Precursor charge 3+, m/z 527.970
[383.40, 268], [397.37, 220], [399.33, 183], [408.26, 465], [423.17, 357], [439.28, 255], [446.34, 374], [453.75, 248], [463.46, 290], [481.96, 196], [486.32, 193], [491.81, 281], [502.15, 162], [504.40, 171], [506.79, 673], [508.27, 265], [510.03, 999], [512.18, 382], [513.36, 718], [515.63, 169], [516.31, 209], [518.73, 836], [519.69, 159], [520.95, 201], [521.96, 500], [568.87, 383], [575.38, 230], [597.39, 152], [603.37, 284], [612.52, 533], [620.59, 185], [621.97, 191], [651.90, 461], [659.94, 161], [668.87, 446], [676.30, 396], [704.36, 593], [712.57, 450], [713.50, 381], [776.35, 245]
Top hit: [+229.1629]-RYPFLTESLAR (0.99)
Mods: a TMT 6/10/11-plex tag on the N-terminus
Formula: C70[13C]4H117N18[15N]O19
Matched intensity: 31%
Stretches of unproven order: R1-F4
Peak annotations:
446.34 → y4+
575.38 → y5+ +E
676.30 → y6+ +T
397.37 → b4++
453.75 → b5++ +L
504.40 → b6++ +T
568.87 → b7++ +E
612.52 → b8++ +S
668.87 → b9++ +L
704.36 → b10++ +A
776.35 → b4-NH3+
521.96 → precursor-H2O+++

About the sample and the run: The digesting enzyme was trypsin. Peptides were fragmented with CID and the spectra were recorded on Orbitrap Fusion Lumos. Expect fragment mass errors of up to 0.5 m/z.